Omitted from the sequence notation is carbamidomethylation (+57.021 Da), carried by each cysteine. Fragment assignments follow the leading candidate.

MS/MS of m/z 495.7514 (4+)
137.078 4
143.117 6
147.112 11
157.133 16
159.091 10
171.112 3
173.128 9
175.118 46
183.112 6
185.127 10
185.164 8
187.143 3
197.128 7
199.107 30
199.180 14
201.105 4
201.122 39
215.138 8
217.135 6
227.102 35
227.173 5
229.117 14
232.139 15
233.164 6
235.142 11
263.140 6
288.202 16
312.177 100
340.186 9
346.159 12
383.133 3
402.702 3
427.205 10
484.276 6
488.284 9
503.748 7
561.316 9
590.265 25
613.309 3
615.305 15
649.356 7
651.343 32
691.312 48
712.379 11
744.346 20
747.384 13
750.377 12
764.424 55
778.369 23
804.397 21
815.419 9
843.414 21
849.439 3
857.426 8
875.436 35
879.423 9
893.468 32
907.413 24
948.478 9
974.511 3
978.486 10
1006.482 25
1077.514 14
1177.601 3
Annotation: 175.118 -> y1, 312.177 -> y2, 427.205 -> y3, 590.265 -> y4, 691.312 -> y5, 346.159 -> y5(2+), 804.397 -> y6, 402.702 -> y6(2+), 875.436 -> y7, 974.511 -> y8, 229.117 -> b2, 712.379 -> b6, 843.414 -> b7, 1006.482 -> b8, 503.748 -> b8(2+), 857.426 -> y7-18, 201.122 -> a2, 815.419 -> a7, 978.486 -> a8, 143.117 -> internal VA-28, 157.133 -> internal AL-28, 171.112 -> internal VA, 185.127 -> internal AL, 187.143 -> internal LT-28, 197.128 -> internal LT-18, 215.138 -> internal LT, 235.142 -> internal YV-28, 263.140 -> internal YV
Suggested sequence: VEVRPMMYVALTYDHR
Estimated confidence: 0.99
Competing matches: none found
PTMs: none | Formula: C88H138N24O24S2 | Calculated monoisotopic mass: 1978.9757 Da | Precursor mass error: +0.4 ppm | Cleavages seen: 11 of 15 | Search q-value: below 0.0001 | Neutral mass: 1978.976 Da | Order taken from the database: V1-E2, V3-M6

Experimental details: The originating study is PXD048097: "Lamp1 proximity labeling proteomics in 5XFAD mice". The sample was sourced from Mus musculus. Sample details: treatment: proximity labeling with Lamp1 bait. The digest was prepared with trypsin. Recorded with HCD fragmentation (instrument: Q Exactive).